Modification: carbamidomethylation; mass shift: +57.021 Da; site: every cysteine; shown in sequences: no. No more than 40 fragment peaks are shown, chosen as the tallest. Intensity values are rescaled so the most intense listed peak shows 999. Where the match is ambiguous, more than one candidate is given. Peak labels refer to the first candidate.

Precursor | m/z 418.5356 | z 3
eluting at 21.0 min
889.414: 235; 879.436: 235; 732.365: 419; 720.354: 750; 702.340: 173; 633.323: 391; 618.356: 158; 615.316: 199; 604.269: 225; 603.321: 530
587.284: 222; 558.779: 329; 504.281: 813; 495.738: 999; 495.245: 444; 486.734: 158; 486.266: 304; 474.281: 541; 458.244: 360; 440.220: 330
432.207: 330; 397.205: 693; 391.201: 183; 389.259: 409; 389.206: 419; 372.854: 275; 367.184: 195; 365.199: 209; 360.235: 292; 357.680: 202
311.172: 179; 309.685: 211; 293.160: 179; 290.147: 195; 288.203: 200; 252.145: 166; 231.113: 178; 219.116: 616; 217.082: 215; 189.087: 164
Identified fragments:
mz,ion
360.235,y3 +GRK
474.281,y4 +N
603.321,y5 +E
732.365,y6 +E
879.436,y7 +F
440.220,y7 2+
293.160,y5-H2O 2+
357.680,y6-H2O 2+
495.245,y8-H2O 2+
495.738,y8-NH3 2+
311.172,b3-CH4SO
458.244,b4-CH4SO
587.284,b5-CH4SO
219.116,a2
397.205,precursor-CH4SO 3+
Putative IDs:
  M[Oxidation]VQFEENGRK, 99%
PTMs: oxidation on M1
Matched intensity: 47%
From protein: T-complex protein 1 subunit gamma (CCT3, P49368)
Position in protein: 182-191
Species: Homo sapiens
Order taken from the database: M1-Q3, G8-K10

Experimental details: The sample under study is from Homo sapiens. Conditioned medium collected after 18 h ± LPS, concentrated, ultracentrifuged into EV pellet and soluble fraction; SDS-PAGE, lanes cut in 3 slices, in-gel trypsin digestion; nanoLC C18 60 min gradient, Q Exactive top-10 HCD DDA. Recorded for this sample: health: colorectal cancer. Peptides were produced with trypsin as the protease. Instrument used: Q Exactive. Fragmentation used: HCD.